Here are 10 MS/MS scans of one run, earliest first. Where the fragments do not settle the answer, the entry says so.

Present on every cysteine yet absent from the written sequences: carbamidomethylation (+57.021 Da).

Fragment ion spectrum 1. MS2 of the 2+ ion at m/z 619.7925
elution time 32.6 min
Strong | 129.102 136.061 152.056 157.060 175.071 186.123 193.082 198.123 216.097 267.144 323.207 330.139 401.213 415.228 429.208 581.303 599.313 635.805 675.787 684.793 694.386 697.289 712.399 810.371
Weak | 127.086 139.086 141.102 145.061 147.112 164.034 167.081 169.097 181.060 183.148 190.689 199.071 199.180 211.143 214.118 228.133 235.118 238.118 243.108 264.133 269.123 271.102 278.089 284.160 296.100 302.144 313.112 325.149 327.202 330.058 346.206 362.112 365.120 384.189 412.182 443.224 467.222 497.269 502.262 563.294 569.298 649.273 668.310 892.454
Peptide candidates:
1) SQNVIPSS(+79.97)AQK (prob. 95%)
Calculated monoisotopic mass: 1237.5704 Da
Bonds covered: 6 of 10
Observed mass: 1237.570 Da
Residues the ladder does not order: S1-Q2, P6-S8, A9-Q10
Fragment ions: 216.10 b(2); 599.31 y(6)-H3PO4; 697.29 y(6); 330.14 b(3); 129.10 y(1)-H2O; 712.40 y(7)-H3PO4; 415.23 y(4)-H3PO4; 429.21 b(4); 401.21 a(4); 810.37 y(7); 199.07 b(2)-NH3; 313.11 b(3)-NH3; 502.26 y(5)-H3PO4; 412.18 b(4)-NH3; 147.11 y(1); 346.21 y(3); 302.14 a(3); 327.20 NVI internal

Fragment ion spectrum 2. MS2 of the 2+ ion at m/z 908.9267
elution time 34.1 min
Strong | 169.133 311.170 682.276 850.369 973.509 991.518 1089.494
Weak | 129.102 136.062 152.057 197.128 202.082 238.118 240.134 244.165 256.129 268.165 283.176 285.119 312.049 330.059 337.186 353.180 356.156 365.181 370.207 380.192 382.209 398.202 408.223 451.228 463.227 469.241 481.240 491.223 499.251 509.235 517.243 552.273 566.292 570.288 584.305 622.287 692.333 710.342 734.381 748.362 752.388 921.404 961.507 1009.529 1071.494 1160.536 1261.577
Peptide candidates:
1) SAPVNSTAPAAPAPSSS(+79.97)PK (prob. 70%)
2) SAPVNSTAPAAPAPSS(+79.97)SPK (prob. 20%)
3) SAPVNSTAPAAPAPS(+79.97)SSPK (prob. 10%)
Observed mass: 1815.839 Da
Fragment ions, assuming the first: 1089.49 y(11); 850.37 y(8); 311.17 PVN internal; 682.28 y(6); 991.52 y(11)-H3PO4; 169.13 PV-CO internal; 921.40 y(9); 398.20 PVNS internal; 197.13 PV internal; 752.39 y(8)-H3PO4; 256.13 b(3); 1160.54 y(12); 584.31 y(6)-H3PO4; 1261.58 y(13); 570.29 PVNSTA internal; 451.23 b(5)-H2O; 337.19 b(4)-H2O; 710.34 b(8)-H2O; 1071.49 y(11)-H2O; 382.21 APVN internal; 202.08 NS internal; 238.12 b(3)-H2O; 622.29 y(13)-H2O 2+; 469.24 b(5); 408.22 PAAPA internal; 244.17 y(2); 353.18 PAPS internal; 129.10 y(1)-H2O; 499.25 PVNST internal; 268.17 APV internal; 240.13 APA internal

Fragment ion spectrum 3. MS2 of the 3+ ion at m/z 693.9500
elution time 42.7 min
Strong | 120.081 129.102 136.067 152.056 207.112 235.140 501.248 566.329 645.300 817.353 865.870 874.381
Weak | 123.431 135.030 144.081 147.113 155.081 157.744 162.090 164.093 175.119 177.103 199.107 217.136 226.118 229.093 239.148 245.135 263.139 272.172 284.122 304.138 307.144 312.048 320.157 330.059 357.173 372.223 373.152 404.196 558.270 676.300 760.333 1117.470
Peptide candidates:
1) SFNGGVS(+79.97)PHNWGDSGPPCK (prob. 95%)
Calculated monoisotopic mass: 2078.8306 Da
Bonds covered: 10 of 18
Observed mass: 2078.828 Da
Residues the ladder does not order: S1-S7, P8-H9, N10-W11
Fragment ions: 207.11 a(2); 817.35 y(8); 120.08 imm. F; 874.38 y(17)-H3PO4 2+; 645.30 y(6); 129.10 y(1)-H2O; 501.25 y(4); 1117.47 y(10); 676.30 y(12) 2+; 760.33 y(7); 558.27 y(5); 404.20 y(3); 307.14 y(2); 147.11 y(1); 229.09 NGG internal; 155.08 GP internal

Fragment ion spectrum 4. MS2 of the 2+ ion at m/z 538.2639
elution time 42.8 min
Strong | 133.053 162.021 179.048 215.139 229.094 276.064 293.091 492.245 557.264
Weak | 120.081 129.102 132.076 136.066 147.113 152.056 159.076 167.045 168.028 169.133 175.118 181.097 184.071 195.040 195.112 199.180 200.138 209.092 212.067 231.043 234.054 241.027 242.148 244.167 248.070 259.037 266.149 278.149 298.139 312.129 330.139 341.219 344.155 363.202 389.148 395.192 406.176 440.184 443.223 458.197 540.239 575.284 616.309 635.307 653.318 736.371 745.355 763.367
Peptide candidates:
1) NNTQVLINC (prob. 99%)
Calculated monoisotopic mass: 1074.5128 Da
Bonds covered: 7 of 8
Observed mass: 1074.513 Da
Residues the ladder does not order: none
Fragment ions: 179.05 y(1); 293.09 y(2); 276.06 y(2)-NH3; 229.09 b(2); 557.26 b(5); 458.20 b(4); 312.13 b(3)-H2O; 212.07 b(2)-NH3; 540.24 b(5)-NH3; 653.32 b(6)-NH3; 440.18 b(4)-H2O; 330.14 b(3); 341.22 QVL internal; 389.15 y(3)-NH3; 443.22 NTQV internal; 406.18 y(3); 344.16 NTQ internal

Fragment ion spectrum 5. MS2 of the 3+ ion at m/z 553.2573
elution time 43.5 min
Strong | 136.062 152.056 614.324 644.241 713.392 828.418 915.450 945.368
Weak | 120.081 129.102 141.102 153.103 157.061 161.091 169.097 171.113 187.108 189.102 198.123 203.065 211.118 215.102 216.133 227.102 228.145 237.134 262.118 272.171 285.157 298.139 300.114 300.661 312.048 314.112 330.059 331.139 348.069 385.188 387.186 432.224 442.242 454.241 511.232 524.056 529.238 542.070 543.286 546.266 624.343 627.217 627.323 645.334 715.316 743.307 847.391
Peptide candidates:
1) KSS(+79.97)FNVSDVARPEAA (prob. 65%)
2) KS(+79.97)SFNVSDVARPEAA (prob. 35%)
Observed mass: 1656.750 Da
Fragment ions, assuming the first: 614.32 y(6); 828.42 y(8); 713.39 y(7); 915.45 y(9); 644.24 b(5); 945.37 b(8); 543.29 y(5); 743.31 b(6); 216.13 b(2); 387.19 y(4); 187.11 VS internal; 627.22 b(5)-NH3; 227.10 PE internal; 847.39 b(8)-H3PO4; 546.27 b(5)-H3PO4; 198.12 b(2)-H2O; 715.32 a(6); 432.22 b(4)-H3PO4; 645.33 b(6)-H3PO4; 203.07 SD internal; 454.24 ARPE internal; 161.09 y(2); 228.15 AR internal; 442.24 DVAR internal; 120.08 imm. F; 215.10 DV internal; 298.14 PEA internal; 169.10 VS-H2O internal; 285.16 b(3)-H3PO4; 171.11 VA internal; 314.11 b(5)-NH3 2+; 262.12 FN internal

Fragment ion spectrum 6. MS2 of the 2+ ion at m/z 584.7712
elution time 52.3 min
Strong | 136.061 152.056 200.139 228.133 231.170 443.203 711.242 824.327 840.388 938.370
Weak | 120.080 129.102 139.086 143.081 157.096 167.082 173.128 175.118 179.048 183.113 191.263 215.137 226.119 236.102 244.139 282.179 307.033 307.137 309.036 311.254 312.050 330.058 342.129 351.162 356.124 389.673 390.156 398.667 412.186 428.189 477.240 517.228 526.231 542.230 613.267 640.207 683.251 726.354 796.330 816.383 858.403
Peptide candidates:
1) SRS(+79.97)DNALNLV (prob. 95%)
Calculated monoisotopic mass: 1167.5285 Da
Bonds covered: 6 of 9
Observed mass: 1167.528 Da
Residues the ladder does not order: S1-R2, S3-N5
Fragment ions: 938.37 b(8); 711.24 b(6); 840.39 b(8)-H3PO4; 824.33 b(7); 200.14 LN-CO internal; 228.13 LN internal; 231.17 y(2); 613.27 b(6)-H3PO4; 726.35 b(7)-H3PO4; 640.21 b(5); 477.24 b(9)-H3PO4 2+; 796.33 a(7); 683.25 a(6); 526.23 b(9) 2+; 428.19 b(4)-H3PO4; 542.23 b(5)-H3PO4; 307.14 b(6)-H3PO4 2+; 517.23 b(9)-H2O 2+; 356.12 b(6) 2+; 244.14 b(2)

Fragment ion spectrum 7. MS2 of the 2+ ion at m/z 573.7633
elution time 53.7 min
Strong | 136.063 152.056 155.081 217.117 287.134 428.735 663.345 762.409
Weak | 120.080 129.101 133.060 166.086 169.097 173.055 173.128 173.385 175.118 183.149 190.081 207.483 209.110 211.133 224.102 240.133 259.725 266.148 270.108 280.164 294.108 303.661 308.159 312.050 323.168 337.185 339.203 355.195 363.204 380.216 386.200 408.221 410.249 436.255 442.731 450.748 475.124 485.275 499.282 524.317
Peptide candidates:
1) SGPLS(+79.97)PAAVPGN (prob. 90%)
Calculated monoisotopic mass: 1145.5118 Da
Bonds covered: 5 of 11
Observed mass: 1145.512 Da
Residues the ladder does not order: S1-L4, S5-A8
Fragment ions: 287.13 y(3); 762.41 b(9)-H3PO4; 663.35 b(8)-H3PO4; 190.08 y(2); 270.11 y(3)-NH3; 133.06 y(1); 240.13 PAA internal; 337.19 b(4)-H2O; 436.26 PAAVP internal; 339.20 PAAV internal; 224.10 b(3)-H2O; 355.20 b(4); 386.20 y(4); 173.06 y(2)-NH3

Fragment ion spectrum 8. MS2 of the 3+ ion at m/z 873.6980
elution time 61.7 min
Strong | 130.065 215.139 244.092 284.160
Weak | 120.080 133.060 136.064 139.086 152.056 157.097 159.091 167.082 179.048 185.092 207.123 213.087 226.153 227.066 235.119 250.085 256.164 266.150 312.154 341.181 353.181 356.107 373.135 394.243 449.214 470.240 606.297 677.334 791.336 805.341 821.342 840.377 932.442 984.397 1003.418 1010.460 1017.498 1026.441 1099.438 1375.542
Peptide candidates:
1) DQEPDVHYDFEPHVSANAWS(+79.97)PV (prob. 90%)
Calculated monoisotopic mass: 2618.0751 Da
Bonds covered: 8 of 21
Observed mass: 2618.072 Da
Residues the ladder does not order: D1-Q2, P4-H7, F10-E11, P12-A18, W19-S20, P21-V22
Fragment ions: 215.14 y(2); 244.09 b(2); 284.16 y(3)-H3PO4; 1375.54 b(11); 1026.44 b(18) 2+; 235.12 PH internal; 470.24 y(4)-H3PO4; 373.14 b(3); 1099.44 b(9); 821.34 b(7); 449.21 PDVH internal; 185.09 PD-CO internal; 227.07 b(2)-NH3; 984.40 b(8); 312.15 PDV internal; 606.30 PHVSAN internal; 213.09 PD internal; 207.12 PH-CO internal; 159.09 imm. W; 356.11 b(3)-NH3; 120.08 imm. F

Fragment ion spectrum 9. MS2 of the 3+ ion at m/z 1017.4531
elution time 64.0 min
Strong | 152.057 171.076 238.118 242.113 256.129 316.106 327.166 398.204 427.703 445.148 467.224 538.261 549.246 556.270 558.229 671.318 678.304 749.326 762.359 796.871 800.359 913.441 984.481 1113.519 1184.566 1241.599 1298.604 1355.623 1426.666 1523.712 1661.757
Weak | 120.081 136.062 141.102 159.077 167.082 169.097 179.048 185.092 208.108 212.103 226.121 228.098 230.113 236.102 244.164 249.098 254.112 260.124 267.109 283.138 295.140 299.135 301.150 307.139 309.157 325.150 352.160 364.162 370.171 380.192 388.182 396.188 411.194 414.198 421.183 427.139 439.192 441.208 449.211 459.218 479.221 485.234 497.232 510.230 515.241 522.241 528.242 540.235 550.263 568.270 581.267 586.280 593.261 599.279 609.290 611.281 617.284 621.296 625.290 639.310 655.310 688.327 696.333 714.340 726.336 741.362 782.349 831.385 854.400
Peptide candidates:
1) STAPSAAASAS(+79.97)ASAAASSPAGGGAEALELLEHC (prob. 30%)
2) STAPSAAASASASAAASS(+79.97)PAGGGAEALELLEHC (prob. 25%)
3) STAPSAAAS(+79.97)ASASAAASSPAGGGAEALELLEHC (prob. 25%)
4) STAPSAAASASAS(+79.97)AAASSPAGGGAEALELLEHC (prob. 15%)
Observed mass: 3049.337 Da
Fragment ions, assuming the first: 1355.62 y(13); 762.36 y(15) 2+; 316.11 y(2); 800.36 y(6); 671.32 y(5); 796.87 y(16)-H2O 2+; 984.48 y(8); 1113.52 y(9); 1298.60 y(12); 238.12 APS-H2O internal; 913.44 y(7); 171.08 b(2)-H2O; 558.23 y(4); 1523.71 y(15); 242.11 b(3)-H2O; 1184.57 y(10); 327.17 APSA internal; 398.20 PSAAA internal; 1426.67 y(14); 256.13 APS internal; 445.15 y(3); 427.14 y(3)-H2O; 380.19 LEH internal; 141.10 AP-CO internal; 249.10 EH-H2O internal; 639.31 b(8)-H2O; 497.23 b(6)-H2O; 568.27 b(7)-H2O; 621.30 y(11) 2+; 283.14 PAGG internal; 169.10 AP internal; 230.11 SAA internal; 179.05 y(1); 185.09 PS internal; 782.35 y(6)-H2O; 586.28 b(7); 485.23 PSAAAS internal; 726.34 b(9)-H2O; 301.15 SAAA internal; 167.08 PS-H2O internal; 515.24 b(6); 212.10 SAA-H2O internal; 267.11 EH internal; 159.08 SA internal; 260.12 b(3)

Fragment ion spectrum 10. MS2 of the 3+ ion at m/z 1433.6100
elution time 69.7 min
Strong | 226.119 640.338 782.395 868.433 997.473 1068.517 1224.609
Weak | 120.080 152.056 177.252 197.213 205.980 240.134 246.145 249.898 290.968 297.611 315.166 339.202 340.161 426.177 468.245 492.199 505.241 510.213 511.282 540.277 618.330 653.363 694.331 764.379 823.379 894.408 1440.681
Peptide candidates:
1) LSNPQIEWQNS(+79.97)TIDSEDGEQFDNMTDGVAEPMHGSLAGV (prob. 35%)
2) LSNPQIEWQNSTIDS(+79.97)EDGEQFDNMTDGVAEPMHGSLAGV (prob. 35%)
3) LSNPQIEWQNST(+79.97)IDSEDGEQFDNMTDGVAEPMHGSLAGV (prob. 15%)
Observed mass: 4297.808 Da
Fragment ions, assuming the first: 868.43 y(9); 1068.52 y(11); 226.12 PQ internal; 640.34 y(7); 997.47 y(10); 1224.61 y(13); 782.40 b(7); 1440.68 y(15); 540.28 b(5); 339.20 PQI internal; 653.36 b(6); 468.25 PQIE internal; 315.17 b(3); 340.16 NPQ internal; 120.08 imm. F; 510.21 PMHGS internal; 246.15 y(3)

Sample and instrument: The sample comes from Homo sapiens. Conditions of this sample: material: cancer cell line. Proteins were proteolysed with trypsin. Data acquired on Q Exactive Plus.